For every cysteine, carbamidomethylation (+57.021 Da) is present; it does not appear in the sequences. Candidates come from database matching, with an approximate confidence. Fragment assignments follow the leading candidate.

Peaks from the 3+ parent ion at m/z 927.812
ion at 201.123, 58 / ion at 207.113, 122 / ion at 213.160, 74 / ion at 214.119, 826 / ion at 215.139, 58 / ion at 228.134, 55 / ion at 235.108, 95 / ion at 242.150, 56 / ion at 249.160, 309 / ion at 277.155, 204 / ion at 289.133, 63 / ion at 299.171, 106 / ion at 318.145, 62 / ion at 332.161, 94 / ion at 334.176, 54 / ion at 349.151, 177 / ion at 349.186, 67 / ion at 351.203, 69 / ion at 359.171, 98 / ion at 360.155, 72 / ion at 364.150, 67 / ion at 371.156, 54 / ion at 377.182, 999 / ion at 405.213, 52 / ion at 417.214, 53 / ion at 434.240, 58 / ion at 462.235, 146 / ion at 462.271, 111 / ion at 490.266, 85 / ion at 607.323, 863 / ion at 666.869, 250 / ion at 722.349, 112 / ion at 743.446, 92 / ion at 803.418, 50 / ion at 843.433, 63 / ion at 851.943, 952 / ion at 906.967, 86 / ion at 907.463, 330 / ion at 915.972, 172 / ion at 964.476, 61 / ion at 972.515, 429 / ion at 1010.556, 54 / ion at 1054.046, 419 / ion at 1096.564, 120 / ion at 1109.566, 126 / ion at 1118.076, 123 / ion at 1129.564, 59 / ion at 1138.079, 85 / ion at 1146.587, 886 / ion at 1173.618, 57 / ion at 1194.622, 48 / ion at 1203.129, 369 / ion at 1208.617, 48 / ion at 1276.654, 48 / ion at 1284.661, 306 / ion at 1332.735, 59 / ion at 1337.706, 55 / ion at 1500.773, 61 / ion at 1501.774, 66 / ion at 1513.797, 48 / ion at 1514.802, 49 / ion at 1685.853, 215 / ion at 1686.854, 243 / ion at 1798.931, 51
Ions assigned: 607.323 -> y5, 722.349 -> y6 +D, 964.476 -> y8 +LE, 1332.735 -> y11 +IVR, 666.869 -> y11++, 803.418 -> y14++ +GTD, 851.943 -> y15++ +P, 915.972 -> y16++ +Q, 972.515 -> y17++ +L, 1054.046 -> y18++ +Y, 1118.076 -> y19++ +Q, 1146.587 -> y20++ +G, 1203.129 -> y21++ +L, 1284.661 -> y22++ +Y, 214.119 -> b2 +NV, 377.182 -> b3 +Y, 490.266 -> b4 +L, 289.133 -> y2-NH3, 1685.853 -> y15-NH3, 843.433 -> y15-NH3++, 906.967 -> y16-H2O++, 907.463 -> y16-NH3++, 1109.566 -> y19-NH3++, 1138.079 -> y20-NH3++, 1194.622 -> y21-NH3++, 359.171 -> b3-H2O, 360.155 -> b3-NH3, 349.186 -> a3, 462.271 -> a4, 201.123 -> int SI, 213.160 -> int IV, 242.150 -> int LQ, 249.160 -> int YL-CO, 277.155 -> int YL, 299.171 -> int LGQ, 334.176 -> int YLG, 349.151 -> int GQY, 371.156 -> int PGTD, 405.213 -> int QYL, 462.235 -> int YLGQ, 1686.854 -> y15-NH3 M+1
Peptide call: NVYLGQYLQPGTDIVRLEDTSIMR, probability 0.99
Mods: none; Intensity explained: 86%; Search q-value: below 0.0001; Source protein: Multidrug transporter, HlyD family (VSAL_I0090, B6EP36); Residues: 178-201; Taxon: Aliivibrio salmonicida

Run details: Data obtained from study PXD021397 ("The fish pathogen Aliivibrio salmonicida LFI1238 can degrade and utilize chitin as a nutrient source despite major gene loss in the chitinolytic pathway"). The sample derives from Aliivibrio salmonicida LFI1238. Sample conditions: strain: LFI1238; medium: minimal medium with 1% beta-chitin as sole carbon source; time: mid-exponential phase. Digestion was done with trypsin. MS instrument: Q Exactive | fragmentation: HCD.